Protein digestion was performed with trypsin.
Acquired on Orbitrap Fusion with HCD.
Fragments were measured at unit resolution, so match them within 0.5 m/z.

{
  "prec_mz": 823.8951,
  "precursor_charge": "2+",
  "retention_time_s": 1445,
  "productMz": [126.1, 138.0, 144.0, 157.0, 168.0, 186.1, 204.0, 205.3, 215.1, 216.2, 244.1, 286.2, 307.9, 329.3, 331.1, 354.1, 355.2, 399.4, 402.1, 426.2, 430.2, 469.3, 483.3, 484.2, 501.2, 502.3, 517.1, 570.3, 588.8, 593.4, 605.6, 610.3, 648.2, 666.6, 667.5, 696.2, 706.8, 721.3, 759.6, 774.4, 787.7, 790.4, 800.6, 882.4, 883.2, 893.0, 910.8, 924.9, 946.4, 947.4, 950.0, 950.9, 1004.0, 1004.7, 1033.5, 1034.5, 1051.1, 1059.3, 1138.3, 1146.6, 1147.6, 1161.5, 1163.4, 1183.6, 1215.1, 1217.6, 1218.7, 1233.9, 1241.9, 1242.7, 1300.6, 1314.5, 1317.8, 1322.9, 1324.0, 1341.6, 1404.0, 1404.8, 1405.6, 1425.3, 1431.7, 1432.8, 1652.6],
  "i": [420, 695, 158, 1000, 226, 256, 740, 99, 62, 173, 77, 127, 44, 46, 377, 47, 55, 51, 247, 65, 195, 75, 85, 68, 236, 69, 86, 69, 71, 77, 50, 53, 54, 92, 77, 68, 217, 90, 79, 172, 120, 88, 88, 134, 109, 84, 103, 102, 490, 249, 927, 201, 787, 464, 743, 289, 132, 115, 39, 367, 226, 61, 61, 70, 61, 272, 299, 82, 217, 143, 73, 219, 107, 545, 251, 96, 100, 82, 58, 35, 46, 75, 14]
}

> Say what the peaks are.
y5 = 593.4; y6 = 721.3; y8 = 946.4; y9 = 1033.5; y10 = 1146.6; y11 = 1217.6; y13 = 1431.7; b2 = 216.2; b3 = 331.1; b4 = 430.2; b5 = 501.2; b5-H2O = 483.3; a4 = 402.1; b5 M+1 = 502.3; y8 M+1 = 947.4; y9 M+1 = 1034.5; y10 M+1 = 1147.6

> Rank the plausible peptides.
SQDVAISPQQQQCSK
Estimated probability: 99%

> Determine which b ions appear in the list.
b2, b3, b4 and b5.